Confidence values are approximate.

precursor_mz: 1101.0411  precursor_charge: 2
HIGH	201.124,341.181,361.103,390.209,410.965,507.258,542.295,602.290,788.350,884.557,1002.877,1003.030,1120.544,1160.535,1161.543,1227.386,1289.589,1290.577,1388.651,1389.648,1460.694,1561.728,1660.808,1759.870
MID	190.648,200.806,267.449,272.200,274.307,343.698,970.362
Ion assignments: 390.209 y4 | 602.290 y6 +PD | 788.350 y8 +GE | 1160.535 y11 +MQL | 1289.589 y12 +E | 1388.651 y13 +V | 542.295 b6 | 1161.543 y11 isotope | 1389.648 y13 isotope
Best hit: GANSLVVTAVEMQLGEPDASGR
How sure: 0.90
Molecular formula: C91H153N27O34S; Calculated monoisotopic mass: 2200.0794 Da; Organism: Chlorobaculum tepidum; Order not fixed by the main ion series: G1-V6, V7-A9, M12-L14, G15-E16, P17-D18, A19-R22

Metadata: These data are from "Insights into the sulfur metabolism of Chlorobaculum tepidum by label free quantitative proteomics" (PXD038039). Sample from Chlorobaculum tepidum TLS. Cleavage enzyme: trypsin. Peptides were fragmented with HCD.